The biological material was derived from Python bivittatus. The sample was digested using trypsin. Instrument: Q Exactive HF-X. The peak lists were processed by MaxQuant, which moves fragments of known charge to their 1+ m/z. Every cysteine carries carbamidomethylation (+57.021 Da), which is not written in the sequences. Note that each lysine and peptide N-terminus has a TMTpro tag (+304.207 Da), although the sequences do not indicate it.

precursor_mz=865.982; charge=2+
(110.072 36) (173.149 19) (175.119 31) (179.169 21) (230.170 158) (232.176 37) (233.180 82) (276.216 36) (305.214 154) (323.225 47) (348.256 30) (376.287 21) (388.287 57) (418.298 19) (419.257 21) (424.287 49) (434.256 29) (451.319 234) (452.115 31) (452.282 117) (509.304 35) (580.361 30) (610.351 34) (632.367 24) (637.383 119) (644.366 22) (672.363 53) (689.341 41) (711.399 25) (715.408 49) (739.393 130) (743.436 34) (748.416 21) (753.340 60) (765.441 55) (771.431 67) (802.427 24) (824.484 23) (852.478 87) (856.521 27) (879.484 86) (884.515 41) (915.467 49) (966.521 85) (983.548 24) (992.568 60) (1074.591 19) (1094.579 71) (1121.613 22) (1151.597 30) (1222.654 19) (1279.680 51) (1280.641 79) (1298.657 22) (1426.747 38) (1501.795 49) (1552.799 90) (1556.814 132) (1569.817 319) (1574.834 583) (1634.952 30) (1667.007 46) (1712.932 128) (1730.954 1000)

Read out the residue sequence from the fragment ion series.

Precursor m/z = 865.982, charge = 2+, neutral mass = 1729.949 Da.

Starting from water plus a proton (19.018), the y series reads from the C-terminus:
y1 451.319: +432.301 = K(+304.21)
y2 580.361: +129.042 = E
y3 637.383: +57.022 = G
y4 765.441: +128.058 = Q
y5 879.484: +114.043 = N
y6 992.568: +113.084 = L/I
y7 1121.613: +129.045 = E
y8 1222.654: +101.041 = T
y9 1279.680: +57.026 = G
Taking the last y ion from MH+ leaves 451.28 = F with the terminal +304.21

The b series goes from the N-terminus, and its starting value is a proton (1.007):
b1 452.282: +451.275 = F with the terminal +304.21
b2 509.304: +57.022 = G
b3 610.351: +101.047 = T
b4 739.393: +129.042 = E
b5 852.478: +113.085 = L/I
b6 966.521: +114.043 = N
b7 1094.579: +128.058 = Q
b8 1151.597: +57.018 = G
b9 1280.641: +129.044 = E
Interval from the last b ion to the full peptide (MH+ less H2O): 432.31 = K(+304.21)

The match is the peptide FGTELNQGEK. Its calculated mass is 1729.950 Da. These steps cannot tell L from I.

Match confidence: very high
Peaks accounted for: 305.214 tag ion | 424.287 a1 | 451.319 y1 | 452.282 b1 | 509.304 b2 | 580.361 y2 | 610.351 b3 | 637.383 y3 | 711.399 a4 | 739.393 b4 | 748.416 y4-NH3 | 765.441 y4 | 824.484 a5 | 852.478 b5 | 879.484 y5 | 966.521 b6 | 992.568 y6 | 1094.579 b7 | 1121.613 y7 | 1151.597 b8 | 1222.654 y8 | 1279.680 y9 | 1280.641 b9 | 1730.954 precursor